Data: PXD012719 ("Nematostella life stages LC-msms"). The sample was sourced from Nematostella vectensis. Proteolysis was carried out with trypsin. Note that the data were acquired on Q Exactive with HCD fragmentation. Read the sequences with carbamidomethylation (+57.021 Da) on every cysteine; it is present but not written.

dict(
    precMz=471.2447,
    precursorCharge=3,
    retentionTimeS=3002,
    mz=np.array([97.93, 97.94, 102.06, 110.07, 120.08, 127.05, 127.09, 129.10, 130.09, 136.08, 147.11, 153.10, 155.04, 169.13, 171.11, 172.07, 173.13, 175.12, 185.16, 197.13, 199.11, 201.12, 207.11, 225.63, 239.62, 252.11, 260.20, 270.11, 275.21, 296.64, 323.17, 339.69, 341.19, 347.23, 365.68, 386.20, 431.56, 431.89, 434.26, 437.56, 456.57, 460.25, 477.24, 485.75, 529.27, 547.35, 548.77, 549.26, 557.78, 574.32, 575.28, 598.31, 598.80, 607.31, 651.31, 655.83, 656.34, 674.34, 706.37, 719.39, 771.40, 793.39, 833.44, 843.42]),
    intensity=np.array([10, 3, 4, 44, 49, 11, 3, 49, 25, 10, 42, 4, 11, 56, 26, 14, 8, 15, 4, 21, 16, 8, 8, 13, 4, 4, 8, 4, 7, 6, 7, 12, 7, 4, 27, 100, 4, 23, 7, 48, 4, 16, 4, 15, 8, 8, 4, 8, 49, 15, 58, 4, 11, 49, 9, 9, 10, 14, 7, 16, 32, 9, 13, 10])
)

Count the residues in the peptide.
Its length is 14 residues.

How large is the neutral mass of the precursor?
(m/z − 1.00728) × 3 = 1410.712 Da.

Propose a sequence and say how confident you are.
TPVGSHNGDLSSLK (confidence 99%)

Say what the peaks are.
imm(H) = 110.07, y1-H2O = 129.10, y1-NH3 = 130.09, y1 = 147.11, a2 = 171.11, b2 = 199.11, y2 = 260.20, y6-NH3++ = 323.17, y3 = 347.23, y4 = 434.26, y13+++ = 437.56, y9-NH3++ = 477.24, y9++ = 485.75, y10++ = 529.27, y5 = 547.35, y11-H2O++ = 548.77, y11-NH3++ = 549.26, y11++ = 557.78, y12-H2O++ = 598.31, y12-NH3++ = 598.80, y12++ = 607.31, y13++ = 655.83, y13++ isotope = 656.34, y7 = 719.39, y8 = 833.44